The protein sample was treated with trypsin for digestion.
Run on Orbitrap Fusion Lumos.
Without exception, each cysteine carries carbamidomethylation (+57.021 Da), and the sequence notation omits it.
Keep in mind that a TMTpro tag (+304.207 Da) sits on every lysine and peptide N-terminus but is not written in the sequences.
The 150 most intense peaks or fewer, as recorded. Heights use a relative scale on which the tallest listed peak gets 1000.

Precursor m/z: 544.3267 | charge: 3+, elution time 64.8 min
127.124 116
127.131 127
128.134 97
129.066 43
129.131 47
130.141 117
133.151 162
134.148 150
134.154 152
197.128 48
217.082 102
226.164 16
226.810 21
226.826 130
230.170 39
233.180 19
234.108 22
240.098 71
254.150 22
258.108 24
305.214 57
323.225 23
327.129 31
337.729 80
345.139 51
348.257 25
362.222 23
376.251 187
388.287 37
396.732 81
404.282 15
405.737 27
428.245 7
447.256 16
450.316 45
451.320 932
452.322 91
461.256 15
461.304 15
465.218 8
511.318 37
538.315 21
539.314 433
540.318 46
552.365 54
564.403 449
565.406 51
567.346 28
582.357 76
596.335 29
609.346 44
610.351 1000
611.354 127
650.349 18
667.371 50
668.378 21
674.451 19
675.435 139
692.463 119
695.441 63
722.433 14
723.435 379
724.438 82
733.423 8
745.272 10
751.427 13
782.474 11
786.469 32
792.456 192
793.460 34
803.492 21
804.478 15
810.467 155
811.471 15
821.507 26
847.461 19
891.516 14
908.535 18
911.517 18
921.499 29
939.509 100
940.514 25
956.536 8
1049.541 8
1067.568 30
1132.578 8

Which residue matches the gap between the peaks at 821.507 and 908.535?
Gap 87.028: serine (S), residue mass 87.032.

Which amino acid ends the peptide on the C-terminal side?
Lysine, K.

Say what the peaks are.
mz,ion
127.124,reporter ion
127.131,reporter ion
128.134,reporter ion
129.131,reporter ion
130.141,reporter ion
133.151,reporter ion
134.148,reporter ion
134.154,reporter ion
217.082,int(SE)
226.164,y1^2
240.098,int(EQ-H2O)
258.108,int(EQ)
305.214,whole tag
327.129,int(SEQ-H2O)
345.139,int(SEQ)
348.257,a1
376.251,b1
451.320,y1
452.322,y1+i
511.318,y6^2
539.314,b2
540.318,b2+i
564.403,y2
565.406,y2+i
582.357,a3
610.351,b3
611.354,b3+i
674.451,y3-H2O
675.435,y3-NH3
692.463,y3
695.441,a4
723.435,b4
724.438,b4+i
782.474,a5
792.456,b5-H2O
793.460,b5-H2O+i
803.492,y4-H2O
804.478,y4-NH3
810.467,b5
811.471,b5+i
821.507,y4
891.516,y5-NH3
908.535,y5
911.517,a6
921.499,b6-H2O
939.509,b6
940.514,b6+i
1067.568,b7

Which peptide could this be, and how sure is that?
AYALSEQLK
ID confidence: 0.99

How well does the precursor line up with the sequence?
By calculation the m/z is 544.3268, which means an error of -0.3 ppm.

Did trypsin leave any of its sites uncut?
There are none.

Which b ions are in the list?
b1, b2, b3, b4, b5, b6 and b7.

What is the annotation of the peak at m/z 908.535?
m/z 908.535 is identified as y5, representing the last 5 residues (SEQLK), charge 1+.